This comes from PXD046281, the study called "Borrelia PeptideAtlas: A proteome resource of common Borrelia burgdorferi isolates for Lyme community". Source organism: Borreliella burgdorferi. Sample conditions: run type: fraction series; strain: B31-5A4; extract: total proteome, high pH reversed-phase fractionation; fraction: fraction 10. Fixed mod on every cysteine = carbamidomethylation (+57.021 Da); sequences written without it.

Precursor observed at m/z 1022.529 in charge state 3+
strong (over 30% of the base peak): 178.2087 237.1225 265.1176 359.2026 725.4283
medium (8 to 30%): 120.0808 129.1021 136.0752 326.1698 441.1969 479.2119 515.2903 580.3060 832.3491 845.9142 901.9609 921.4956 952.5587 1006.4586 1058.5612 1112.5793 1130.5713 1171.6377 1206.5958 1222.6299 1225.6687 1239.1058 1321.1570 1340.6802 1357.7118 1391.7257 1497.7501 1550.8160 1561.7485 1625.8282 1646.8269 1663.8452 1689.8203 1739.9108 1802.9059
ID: no confident match
Precursor neutral mass: 3064.565 Da